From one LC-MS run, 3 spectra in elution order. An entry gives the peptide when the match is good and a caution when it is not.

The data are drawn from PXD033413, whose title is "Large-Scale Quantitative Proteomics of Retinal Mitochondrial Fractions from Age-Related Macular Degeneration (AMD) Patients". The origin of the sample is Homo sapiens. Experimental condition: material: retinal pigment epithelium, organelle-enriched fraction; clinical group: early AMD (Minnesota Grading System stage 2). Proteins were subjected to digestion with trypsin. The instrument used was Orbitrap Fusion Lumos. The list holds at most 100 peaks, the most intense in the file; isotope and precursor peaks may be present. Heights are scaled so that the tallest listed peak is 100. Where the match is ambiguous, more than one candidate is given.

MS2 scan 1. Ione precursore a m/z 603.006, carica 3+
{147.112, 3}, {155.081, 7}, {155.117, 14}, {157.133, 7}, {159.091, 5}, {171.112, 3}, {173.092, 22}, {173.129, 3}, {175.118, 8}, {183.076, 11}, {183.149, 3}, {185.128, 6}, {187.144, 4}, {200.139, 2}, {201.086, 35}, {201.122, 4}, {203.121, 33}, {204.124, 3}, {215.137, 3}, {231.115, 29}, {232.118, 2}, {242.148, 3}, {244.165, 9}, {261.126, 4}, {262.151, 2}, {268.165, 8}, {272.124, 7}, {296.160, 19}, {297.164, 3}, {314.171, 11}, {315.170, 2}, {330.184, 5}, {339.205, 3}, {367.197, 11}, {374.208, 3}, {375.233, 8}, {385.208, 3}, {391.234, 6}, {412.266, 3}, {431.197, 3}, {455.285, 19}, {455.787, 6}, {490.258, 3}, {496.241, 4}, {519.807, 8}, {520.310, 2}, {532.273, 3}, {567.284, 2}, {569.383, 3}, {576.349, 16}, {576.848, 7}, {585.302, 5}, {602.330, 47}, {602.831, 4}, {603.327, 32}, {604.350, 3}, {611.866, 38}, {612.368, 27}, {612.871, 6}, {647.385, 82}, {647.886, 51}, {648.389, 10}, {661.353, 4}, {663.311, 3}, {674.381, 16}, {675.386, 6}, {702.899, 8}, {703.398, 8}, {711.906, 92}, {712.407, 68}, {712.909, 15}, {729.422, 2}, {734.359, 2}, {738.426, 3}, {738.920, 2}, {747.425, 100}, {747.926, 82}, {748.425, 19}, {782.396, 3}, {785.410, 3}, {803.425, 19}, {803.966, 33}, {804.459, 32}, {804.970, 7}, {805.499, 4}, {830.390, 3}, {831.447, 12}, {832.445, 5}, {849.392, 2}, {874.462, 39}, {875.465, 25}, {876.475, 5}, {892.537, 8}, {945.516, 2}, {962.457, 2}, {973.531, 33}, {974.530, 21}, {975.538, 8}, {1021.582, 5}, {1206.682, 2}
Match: EALAEAALESPR(me)PALVR (0.55)
Precursor neutral mass: 1805.996 Da
Ion assignments: 747.425 y14++, 711.906 y13++, 647.385 y12++, 747.926 y14++ M+1, 712.407 y13++ M+1, 647.886 y12++ M+1, 611.866 y11++, 201.086 b2+, 803.966 y15++, 612.368 y11++ M+1, 173.092 a2+, 296.160 b3-H2O+, 748.425 y14++ M+2, 455.285 y8++, 576.349 y10++, 712.909 y13++ M+2, 183.076 b2-H2O+, 314.171 b3+, 367.197 b4-H2O+, 648.389 y12++ M+2, 175.118 y1+, 892.537 y8-NH3+, 703.398 y13-NH3++, 519.807 y9++, 702.899 y13-H2O++, 576.848 y10++ M+1, 272.124 int AEA, 157.133 int AL-CO, 612.871 y11++ M+2, 185.128 int AL, 455.787 y8++ M+1, 1021.582 y9-NH3+, 496.241 b5-H2O+, 805.499 y7-NH3+, 385.208 b4+, 297.164 b3-H2O+ M+1, 738.426 y14-H2O++, 520.310 y9++ M+1

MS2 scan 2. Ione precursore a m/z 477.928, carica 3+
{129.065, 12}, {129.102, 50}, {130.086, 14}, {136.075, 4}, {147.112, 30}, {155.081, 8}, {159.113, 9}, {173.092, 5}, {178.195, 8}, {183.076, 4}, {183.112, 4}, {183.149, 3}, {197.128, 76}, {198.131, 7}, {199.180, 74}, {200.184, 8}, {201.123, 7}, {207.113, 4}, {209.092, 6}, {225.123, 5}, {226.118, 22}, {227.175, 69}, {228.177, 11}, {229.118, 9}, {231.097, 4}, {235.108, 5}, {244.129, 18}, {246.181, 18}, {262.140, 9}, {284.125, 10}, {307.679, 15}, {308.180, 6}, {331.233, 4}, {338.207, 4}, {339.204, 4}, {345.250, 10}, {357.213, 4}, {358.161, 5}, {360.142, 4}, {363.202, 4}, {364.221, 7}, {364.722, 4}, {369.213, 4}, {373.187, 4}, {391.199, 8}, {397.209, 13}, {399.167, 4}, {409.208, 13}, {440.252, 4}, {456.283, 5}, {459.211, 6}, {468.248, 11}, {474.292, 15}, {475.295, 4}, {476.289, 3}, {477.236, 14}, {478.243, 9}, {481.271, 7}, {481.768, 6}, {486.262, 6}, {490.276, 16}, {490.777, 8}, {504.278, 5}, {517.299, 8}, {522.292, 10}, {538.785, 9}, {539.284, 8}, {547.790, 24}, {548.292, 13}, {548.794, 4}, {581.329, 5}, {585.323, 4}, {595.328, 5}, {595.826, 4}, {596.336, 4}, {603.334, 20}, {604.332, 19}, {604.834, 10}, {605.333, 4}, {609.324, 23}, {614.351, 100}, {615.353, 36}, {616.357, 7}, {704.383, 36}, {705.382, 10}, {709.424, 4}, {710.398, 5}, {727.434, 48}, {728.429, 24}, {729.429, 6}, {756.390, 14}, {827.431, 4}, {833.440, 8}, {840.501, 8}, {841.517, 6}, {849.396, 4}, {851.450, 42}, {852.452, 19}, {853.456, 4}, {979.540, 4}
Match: EILD(-h2o)KFTEEVVK (0.70) / E(-h2o)ILDKFTEEVVK (0.15)
Positional isomers that this scan does not fully resolve.
Precursor neutral mass: 1430.762 Da
Ion assignments (best match): 129.102 y1-H2O+, 851.450 y7+, 704.383 y6+, 147.112 y1+, 603.334 y5+, 852.452 y7+ M+1, 246.181 y2+, 490.276 y8++, 474.292 y4+, 130.086 y1-NH3+, 345.250 y3+, 705.382 y6+ M+1, 538.785 y9++, 833.440 y7-H2O+, 490.777 y8++ M+1, 539.284 y9++ M+1, 481.271 y8-H2O++, 459.211 int TEEV, 225.123 b2-H2O+, 358.161 int EEV, 456.283 y4-H2O+, 581.329 b5+, 595.328 y10++, 595.826 y10++ M+1, 585.323 y5-H2O+, 979.540 y8+, 339.204 int LD(-h2o)K, 475.295 y4+ M+1, 360.142 int TEE, 853.456 y7+ M+2, 338.207 b3-H2O+, 373.187 int D(-h2o)KF

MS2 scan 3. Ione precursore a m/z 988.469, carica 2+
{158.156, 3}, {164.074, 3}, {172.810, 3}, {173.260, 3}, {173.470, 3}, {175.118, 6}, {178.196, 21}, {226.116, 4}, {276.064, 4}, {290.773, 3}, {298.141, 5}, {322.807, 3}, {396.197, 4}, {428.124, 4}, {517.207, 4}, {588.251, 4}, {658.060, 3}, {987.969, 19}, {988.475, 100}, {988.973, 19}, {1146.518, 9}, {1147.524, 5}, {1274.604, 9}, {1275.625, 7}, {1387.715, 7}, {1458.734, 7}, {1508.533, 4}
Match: DC(cam)LQALKDEFHQDLSR selected as M+1 (0.90)
Calculated mass: 1973.9265 Da
Precursor neutral mass: 1974.923 Da (M+1 peak)
Ion assignments: 988.475 precursor++ M+1, 987.969 precursor++, 988.973 precursor++ M+2, 1146.518 y9+, 1274.604 y10+, 1458.734 y12+, 1387.715 y11+, 175.118 y1+, 1147.524 y9+ M+1, 588.251 b5+, 517.207 b4+, 276.064 b2+